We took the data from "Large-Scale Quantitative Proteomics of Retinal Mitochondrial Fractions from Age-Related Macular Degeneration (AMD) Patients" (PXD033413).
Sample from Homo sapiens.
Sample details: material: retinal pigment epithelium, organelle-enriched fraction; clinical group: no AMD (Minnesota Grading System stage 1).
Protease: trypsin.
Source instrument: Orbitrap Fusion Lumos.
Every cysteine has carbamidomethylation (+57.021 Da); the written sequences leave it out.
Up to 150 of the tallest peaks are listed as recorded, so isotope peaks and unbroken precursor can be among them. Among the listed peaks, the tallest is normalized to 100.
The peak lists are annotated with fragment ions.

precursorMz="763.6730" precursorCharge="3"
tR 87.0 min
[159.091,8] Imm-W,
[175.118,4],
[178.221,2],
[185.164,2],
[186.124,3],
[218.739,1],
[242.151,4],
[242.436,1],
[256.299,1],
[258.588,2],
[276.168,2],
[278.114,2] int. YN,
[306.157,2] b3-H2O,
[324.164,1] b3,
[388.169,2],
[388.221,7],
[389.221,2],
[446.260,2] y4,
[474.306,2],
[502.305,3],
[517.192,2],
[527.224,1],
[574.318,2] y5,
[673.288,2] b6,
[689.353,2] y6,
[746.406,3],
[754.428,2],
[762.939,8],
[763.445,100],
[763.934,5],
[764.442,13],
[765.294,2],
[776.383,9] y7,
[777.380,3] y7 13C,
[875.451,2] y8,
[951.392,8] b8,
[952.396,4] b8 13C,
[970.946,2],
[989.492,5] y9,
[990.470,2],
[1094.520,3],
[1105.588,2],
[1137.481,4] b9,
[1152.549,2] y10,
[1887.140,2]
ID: SVHSFDYDWYNVSDQADLK
Probability: 99%
Elemental formula: C103H141N25O35; Precursor error: -2.2 ppm; Matched intensity: 24%; Bond coverage: 10 of 18; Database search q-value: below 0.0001; Protein match: Integral membrane protein GPR137B (GPR137B, O60478); Location: 265-283; Taxon: Homo sapiens